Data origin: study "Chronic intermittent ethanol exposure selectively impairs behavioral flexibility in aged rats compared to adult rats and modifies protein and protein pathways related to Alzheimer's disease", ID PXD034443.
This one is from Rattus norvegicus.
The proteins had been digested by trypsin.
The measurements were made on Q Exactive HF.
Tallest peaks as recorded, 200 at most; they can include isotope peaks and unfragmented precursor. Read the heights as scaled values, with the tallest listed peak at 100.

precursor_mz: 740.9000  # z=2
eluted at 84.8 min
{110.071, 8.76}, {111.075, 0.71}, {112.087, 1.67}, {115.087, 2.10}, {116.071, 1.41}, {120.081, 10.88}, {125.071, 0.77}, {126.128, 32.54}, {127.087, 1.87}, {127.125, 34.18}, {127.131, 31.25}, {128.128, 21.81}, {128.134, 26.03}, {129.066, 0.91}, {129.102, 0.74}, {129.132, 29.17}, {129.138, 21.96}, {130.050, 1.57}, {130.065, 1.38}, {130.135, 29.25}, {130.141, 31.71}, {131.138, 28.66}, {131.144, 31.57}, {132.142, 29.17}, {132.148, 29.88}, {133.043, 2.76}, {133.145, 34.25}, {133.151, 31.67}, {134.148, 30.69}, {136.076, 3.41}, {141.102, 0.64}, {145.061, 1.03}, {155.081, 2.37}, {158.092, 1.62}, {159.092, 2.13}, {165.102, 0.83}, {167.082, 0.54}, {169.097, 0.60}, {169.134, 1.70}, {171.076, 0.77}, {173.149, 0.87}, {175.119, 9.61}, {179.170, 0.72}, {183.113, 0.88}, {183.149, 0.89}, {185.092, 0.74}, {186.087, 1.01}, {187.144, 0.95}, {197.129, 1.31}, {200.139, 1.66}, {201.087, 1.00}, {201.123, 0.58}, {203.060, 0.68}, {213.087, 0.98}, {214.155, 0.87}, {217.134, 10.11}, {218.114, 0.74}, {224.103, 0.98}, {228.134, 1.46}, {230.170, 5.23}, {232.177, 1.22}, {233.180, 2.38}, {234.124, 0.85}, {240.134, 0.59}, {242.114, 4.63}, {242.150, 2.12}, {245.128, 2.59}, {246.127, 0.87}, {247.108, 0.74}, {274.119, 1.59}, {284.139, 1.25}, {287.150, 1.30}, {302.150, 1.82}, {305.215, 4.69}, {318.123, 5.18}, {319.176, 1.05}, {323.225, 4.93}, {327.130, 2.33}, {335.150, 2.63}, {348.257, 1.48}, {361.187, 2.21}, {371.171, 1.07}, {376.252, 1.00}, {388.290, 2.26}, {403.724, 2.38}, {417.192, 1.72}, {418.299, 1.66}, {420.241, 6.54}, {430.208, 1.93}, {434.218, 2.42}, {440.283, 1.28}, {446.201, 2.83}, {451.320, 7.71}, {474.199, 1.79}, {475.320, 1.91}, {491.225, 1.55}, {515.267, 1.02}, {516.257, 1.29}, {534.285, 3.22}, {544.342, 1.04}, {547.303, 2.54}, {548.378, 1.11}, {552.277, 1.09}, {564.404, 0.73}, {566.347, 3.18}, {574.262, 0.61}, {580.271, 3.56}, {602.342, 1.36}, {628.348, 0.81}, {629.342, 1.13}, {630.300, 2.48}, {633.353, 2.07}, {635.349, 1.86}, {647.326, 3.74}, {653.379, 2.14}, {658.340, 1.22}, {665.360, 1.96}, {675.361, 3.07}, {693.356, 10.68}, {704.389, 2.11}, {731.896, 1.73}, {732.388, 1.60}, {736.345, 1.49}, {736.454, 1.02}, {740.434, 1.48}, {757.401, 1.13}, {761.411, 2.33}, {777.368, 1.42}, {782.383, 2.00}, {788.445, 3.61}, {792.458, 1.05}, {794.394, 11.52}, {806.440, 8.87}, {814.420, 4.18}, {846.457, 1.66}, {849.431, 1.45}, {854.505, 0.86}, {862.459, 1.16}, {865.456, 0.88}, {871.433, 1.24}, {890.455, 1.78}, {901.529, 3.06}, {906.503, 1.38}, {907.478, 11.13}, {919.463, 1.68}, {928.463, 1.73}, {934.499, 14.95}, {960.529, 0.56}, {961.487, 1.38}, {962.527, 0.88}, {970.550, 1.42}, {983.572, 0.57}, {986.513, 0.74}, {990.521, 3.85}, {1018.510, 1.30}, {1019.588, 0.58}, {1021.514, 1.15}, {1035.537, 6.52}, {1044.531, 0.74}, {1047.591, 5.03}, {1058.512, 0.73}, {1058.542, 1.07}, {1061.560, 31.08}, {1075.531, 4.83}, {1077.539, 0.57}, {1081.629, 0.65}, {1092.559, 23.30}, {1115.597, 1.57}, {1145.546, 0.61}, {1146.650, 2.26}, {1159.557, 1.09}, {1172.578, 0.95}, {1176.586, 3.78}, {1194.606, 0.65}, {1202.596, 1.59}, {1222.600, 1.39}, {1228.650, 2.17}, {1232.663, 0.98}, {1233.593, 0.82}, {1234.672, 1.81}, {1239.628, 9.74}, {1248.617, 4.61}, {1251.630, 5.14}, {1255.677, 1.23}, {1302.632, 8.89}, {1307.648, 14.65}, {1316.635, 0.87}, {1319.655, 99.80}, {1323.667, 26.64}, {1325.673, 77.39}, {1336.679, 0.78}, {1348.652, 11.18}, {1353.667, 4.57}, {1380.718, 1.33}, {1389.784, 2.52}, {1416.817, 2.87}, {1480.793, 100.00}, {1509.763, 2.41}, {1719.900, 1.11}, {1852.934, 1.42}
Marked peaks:
175.119 y1 +R
335.150 y2 +C(cam)
434.218 y3 +V
547.303 y4 +I
675.361 y5 +Q
788.445 y6 +L
901.529 y7 +L
1061.560 y8 +C(cam)
420.241 b1 +(tmtpro)-D
580.271 b2 +C(cam)
693.356 b3 +L
806.440 b4 +L
934.499 b5 +Q
1047.591 b6 +I
1146.650 b7 +V
158.092 y1-NH3
318.123 y2-NH3
417.192 y3-NH3
658.340 y5-NH3
1044.531 y8-NH3
552.277 a2
665.360 a3
906.503 a5
1019.588 a6
731.896 prec-H2O++
732.388 prec-NH3++
1480.793 prec
112.087 imm(R-NH3)
133.043 imm(C(cam))
305.215 intact tag
126.128 reporter
127.125 reporter
127.131 reporter
128.128 reporter
128.134 reporter
129.132 reporter
129.138 reporter
130.135 reporter
130.141 reporter
131.138 reporter
131.144 reporter
132.142 reporter
132.148 reporter
133.145 reporter
133.151 reporter
134.148 reporter
Likeliest peptide: (tmtpro)-DC(cam)LLQIVC(cam)R
Match confidence: 0.99
Modified residues: a TMTpro tag on the N-terminus, carbamidomethylation on C2 and carbamidomethylation on C8
Formula: C56[13C]7H110N16[15N]2O18S2
Error: -0.5 ppm
Matched intensity: 56%
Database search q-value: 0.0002
Stretches of unproven order: none